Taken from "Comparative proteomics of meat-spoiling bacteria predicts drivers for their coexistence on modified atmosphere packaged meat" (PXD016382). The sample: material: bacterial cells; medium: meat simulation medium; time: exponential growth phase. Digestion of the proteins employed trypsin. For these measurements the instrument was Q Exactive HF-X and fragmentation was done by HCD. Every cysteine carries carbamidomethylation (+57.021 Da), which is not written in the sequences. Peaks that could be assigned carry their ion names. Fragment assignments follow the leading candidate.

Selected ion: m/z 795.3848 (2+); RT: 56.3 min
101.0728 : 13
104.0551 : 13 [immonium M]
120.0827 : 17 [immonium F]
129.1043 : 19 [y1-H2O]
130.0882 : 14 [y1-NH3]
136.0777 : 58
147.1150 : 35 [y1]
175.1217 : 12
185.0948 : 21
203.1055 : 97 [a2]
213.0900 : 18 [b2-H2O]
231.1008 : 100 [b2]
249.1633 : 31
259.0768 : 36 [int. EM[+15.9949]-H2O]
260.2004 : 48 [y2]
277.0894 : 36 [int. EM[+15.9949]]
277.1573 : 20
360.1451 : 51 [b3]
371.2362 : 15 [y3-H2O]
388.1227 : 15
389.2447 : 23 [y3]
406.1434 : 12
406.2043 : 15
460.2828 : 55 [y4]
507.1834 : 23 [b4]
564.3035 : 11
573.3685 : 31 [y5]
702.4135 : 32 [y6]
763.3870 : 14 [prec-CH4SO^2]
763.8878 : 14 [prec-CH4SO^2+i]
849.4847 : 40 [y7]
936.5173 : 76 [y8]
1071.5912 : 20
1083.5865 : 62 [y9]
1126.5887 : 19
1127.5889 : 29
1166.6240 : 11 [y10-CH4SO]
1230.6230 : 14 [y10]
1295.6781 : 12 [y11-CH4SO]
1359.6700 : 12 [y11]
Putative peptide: TEEM[+15.9949]FSFEIAELK
How sure: very high
Mods: oxidation on M4; Molecular formula: C71H108N14O25S; Theoretical neutral mass: 1588.7331 Da; Precursor error: +13.8 ppm; Explained intensity: 77%; Cleavages seen: 11 of 12; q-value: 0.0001; Neutral mass: 1588.755 Da